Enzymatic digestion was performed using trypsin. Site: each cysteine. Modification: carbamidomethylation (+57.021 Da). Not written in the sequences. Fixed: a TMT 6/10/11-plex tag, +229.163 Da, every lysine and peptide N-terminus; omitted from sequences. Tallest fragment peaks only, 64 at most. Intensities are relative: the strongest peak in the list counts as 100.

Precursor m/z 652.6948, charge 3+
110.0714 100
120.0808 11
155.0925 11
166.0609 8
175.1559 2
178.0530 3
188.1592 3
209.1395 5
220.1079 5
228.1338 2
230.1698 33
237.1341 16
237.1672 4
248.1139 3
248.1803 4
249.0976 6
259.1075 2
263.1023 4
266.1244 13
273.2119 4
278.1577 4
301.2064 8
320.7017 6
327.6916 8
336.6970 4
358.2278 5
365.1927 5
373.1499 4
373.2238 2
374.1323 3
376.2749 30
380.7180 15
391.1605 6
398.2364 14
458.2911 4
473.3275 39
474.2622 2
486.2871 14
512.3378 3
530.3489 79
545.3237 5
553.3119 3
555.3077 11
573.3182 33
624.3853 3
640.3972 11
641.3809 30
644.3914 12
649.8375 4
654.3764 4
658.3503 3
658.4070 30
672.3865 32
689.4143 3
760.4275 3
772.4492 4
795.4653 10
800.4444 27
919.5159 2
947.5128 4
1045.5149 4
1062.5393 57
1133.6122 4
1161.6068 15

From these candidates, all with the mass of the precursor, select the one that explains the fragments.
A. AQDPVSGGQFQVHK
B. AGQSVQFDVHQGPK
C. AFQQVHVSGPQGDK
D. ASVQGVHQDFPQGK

B, peptide AGQSVQFDVHQGPK.

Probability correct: 0.99
Annotation:
110.0714  imm H
530.3489  y3
1062.5393  b8
473.3275  y2
230.1698  intact tag
573.3182  b4
672.3865  b5
376.2749  y1
658.4070  y4
641.3809  y4-NH3
800.4444  b6
237.1341  VH internal
1161.6068  b9
486.2871  b3
398.2364  y5^2
266.1244  HQ internal
644.3914  a5
555.3077  b4-H2O
640.3972  y4-H2O
120.0808  imm F
795.4653  y5
301.2064  b1
391.1605  QFD internal
545.3237  a4
358.2278  b2
209.1395  VH-CO internal
365.1927  VHQ internal
458.2911  a3
947.5128  b7
273.2119  a1
237.1672  y2^2
772.4492  a6
654.3764  b5-H2O
649.8375  b10^2
1045.5149  b8-NH3
263.1023  FD internal
1133.6122  a9
512.3378  y3-H2O
919.5159  a7
228.1338  VQ internal